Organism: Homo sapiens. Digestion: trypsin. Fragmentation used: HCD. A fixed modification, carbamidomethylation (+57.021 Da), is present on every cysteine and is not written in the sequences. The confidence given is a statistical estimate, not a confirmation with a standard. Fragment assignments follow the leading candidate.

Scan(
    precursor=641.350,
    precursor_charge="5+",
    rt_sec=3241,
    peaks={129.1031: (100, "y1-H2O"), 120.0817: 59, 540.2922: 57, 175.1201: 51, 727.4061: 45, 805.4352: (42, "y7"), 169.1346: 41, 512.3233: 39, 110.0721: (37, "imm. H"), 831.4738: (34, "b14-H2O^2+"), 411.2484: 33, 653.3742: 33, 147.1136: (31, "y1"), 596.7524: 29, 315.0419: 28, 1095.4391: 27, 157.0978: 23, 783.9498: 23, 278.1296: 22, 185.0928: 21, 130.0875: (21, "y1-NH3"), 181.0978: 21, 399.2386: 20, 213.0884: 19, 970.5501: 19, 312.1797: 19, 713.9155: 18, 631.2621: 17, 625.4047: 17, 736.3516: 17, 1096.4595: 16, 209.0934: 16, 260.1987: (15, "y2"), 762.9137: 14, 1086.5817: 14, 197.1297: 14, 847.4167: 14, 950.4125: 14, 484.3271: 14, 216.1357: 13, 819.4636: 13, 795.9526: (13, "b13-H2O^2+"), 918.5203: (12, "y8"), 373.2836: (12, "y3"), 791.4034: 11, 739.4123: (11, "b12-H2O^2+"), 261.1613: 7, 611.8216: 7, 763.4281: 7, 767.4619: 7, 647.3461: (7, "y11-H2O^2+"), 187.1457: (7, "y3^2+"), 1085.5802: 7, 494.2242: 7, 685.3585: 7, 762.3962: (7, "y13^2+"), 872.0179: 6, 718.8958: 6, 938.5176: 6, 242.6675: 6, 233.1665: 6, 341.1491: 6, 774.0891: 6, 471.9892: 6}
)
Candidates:
1. [+42.0106]-IREILAETIREELAPDQQHLSTEDLIK (confidence 0.60)